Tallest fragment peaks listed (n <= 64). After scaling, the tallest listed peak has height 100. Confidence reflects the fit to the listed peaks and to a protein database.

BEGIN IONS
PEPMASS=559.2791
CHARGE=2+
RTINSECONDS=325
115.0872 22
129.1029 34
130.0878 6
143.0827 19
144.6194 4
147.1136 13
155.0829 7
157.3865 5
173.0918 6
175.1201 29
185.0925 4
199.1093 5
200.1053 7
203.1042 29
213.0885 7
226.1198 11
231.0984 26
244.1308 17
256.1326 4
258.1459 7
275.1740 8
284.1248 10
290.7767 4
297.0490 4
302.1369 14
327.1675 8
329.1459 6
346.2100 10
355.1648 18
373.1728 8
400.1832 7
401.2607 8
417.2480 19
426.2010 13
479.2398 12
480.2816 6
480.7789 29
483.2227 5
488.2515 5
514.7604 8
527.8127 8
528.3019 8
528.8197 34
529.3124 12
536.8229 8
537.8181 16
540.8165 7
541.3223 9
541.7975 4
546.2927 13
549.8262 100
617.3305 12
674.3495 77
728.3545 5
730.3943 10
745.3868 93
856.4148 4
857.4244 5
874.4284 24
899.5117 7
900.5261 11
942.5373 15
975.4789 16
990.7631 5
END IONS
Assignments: 115.0872 -> a2, 129.1029 -> y1-H2O, 130.0878 -> y1-NH3, 143.0827 -> b2, 147.1136 -> y1, 155.0829 -> int AT-H2O, 173.0918 -> int AT, 200.1053 -> int AQ, 203.1042 -> int TE-CO, 213.0885 -> int TE-H2O, 226.1198 -> b3-H2O, 231.0984 -> int TE, 244.1308 -> b3, 258.1459 -> y2-NH3, 275.1740 -> y2, 284.1248 -> int ATE-H2O, 302.1369 -> int ATE, 329.1459 -> int EAGA, 346.2100 -> y3, 355.1648 -> b4-H2O, 373.1728 -> b4, 400.1832 -> int EAAQ, 417.2480 -> y4, 426.2010 -> b5-H2O, 479.2398 -> y10-H2O++, 483.2227 -> b6-H2O, 514.7604 -> y11-H2O++, 546.2927 -> y5, 617.3305 -> y6, 674.3495 -> y7, 728.3545 -> y8-NH3, 745.3868 -> y8, 856.4148 -> y9-H2O, 874.4284 -> y9, 975.4789 -> y10
Proposed sequence: AATEAGAEAAQK [confident]
Precursor error: +2.3 ppm; Bonds covered: 10 of 11; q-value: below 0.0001; From protein: BMC domain protein (DEACI_1965, A0A8S0W7Z0); Organism: Acididesulfobacillus acetoxydans

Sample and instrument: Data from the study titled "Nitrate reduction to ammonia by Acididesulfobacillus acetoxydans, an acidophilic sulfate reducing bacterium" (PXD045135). The biological material was derived from Acididesulfobacillus acetoxydans. Digestion enzyme: trypsin. The peptide ions were fragmented by HCD; the mass spectrometer was Orbitrap Exploris 480.